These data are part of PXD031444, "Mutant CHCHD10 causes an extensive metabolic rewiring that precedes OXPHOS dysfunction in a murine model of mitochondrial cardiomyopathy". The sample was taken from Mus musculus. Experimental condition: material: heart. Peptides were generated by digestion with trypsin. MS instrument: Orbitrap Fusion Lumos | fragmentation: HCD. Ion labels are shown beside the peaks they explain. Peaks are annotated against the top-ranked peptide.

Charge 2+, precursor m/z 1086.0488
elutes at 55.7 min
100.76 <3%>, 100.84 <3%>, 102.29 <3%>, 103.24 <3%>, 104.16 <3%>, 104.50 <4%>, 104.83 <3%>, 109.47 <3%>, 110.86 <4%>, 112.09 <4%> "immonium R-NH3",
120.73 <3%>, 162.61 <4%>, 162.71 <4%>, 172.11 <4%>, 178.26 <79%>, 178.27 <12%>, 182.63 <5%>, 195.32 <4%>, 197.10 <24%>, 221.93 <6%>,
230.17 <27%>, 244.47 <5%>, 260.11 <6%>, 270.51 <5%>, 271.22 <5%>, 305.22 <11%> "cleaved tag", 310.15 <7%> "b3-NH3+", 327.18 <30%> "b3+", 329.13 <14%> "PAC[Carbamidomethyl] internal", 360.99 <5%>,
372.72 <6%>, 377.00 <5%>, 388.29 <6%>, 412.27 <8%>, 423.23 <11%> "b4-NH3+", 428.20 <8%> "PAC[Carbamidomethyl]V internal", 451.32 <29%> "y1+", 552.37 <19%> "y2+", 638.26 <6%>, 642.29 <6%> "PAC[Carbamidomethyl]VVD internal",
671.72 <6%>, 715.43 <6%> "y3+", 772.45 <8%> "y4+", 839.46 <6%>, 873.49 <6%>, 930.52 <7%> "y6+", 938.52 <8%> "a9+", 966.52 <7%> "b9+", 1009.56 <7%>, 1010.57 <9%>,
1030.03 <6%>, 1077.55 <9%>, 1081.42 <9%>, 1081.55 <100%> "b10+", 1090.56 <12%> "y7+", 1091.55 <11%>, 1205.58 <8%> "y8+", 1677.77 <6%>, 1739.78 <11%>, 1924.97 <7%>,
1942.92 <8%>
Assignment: [Acetyl]-AGRLPAC[Carbamidomethyl]VVDC[Carbamidomethyl]GTGYTK[TMTpro], 99%
Calculated mass: 2170.0836 Da
Mass error: -0.2 ppm
Explained intensity: 45%
Cleavages seen: 8 of 16
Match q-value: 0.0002
Protein match: Actin-related protein 3 (Actr3, Q99JY9)
Residues: 2-18
Species: Mus musculus